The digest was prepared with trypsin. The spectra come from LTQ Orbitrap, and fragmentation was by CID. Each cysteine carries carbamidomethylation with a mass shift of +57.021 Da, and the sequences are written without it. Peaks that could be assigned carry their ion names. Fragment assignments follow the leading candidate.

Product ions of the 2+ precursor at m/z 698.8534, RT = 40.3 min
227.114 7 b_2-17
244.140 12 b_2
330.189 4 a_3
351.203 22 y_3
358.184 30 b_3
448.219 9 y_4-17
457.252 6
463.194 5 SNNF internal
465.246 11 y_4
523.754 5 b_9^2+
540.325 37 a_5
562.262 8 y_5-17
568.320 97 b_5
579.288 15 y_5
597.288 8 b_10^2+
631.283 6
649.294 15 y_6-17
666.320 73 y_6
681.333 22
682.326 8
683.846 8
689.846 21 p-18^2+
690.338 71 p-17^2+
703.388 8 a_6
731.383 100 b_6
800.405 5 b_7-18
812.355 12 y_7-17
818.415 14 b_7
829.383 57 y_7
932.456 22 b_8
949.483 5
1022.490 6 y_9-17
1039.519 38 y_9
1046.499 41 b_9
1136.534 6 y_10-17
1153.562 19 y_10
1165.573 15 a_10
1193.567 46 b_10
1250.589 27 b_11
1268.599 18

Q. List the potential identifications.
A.
  SRNPIYSNNFGK (0.99)

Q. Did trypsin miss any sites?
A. 1, located after R2.

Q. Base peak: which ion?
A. The ion at m/z 731.383 is b_6, corresponding to the first 6 residues (SRNPIY), charge 1+.

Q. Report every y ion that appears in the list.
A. y3, y4, y5, y6, y7, y9 and y10.